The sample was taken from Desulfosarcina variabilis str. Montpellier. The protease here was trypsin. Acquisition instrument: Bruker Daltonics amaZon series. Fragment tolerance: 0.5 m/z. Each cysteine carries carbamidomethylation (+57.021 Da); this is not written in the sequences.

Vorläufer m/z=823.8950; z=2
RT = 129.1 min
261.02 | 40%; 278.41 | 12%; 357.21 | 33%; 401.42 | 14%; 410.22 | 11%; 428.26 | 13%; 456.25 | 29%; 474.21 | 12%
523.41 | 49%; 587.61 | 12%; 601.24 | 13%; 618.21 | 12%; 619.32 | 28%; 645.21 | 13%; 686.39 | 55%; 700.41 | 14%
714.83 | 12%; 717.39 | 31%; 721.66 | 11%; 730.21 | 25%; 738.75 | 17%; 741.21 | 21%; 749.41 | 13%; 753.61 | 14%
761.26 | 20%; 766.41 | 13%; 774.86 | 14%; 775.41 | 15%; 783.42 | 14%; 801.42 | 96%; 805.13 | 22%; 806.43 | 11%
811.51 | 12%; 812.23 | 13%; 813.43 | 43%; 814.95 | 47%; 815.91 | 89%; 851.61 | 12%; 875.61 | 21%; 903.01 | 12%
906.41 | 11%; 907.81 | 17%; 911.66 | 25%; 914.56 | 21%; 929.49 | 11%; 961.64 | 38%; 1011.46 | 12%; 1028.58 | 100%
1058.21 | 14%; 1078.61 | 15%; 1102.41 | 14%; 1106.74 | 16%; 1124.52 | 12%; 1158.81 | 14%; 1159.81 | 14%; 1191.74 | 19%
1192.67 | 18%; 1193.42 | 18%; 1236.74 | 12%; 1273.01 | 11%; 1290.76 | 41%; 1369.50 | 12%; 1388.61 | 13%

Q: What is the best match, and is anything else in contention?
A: LGGEVYNLDYYVNK (99%)

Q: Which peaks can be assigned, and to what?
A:
* 261.02 = y2
* 357.21 = b4
* 428.26 = a5
* 456.25 = b5
* 523.41 = y4
* 619.32 = b6
* 686.39 = y5
* 783.42 = y6-H2O
* 801.42 = y6
* 814.95 = p-H2O(2+)
* 914.56 = y7
* 961.64 = b9
* 1028.58 = y8
* 1124.52 = b10
* 1191.74 = y9
* 1290.76 = y10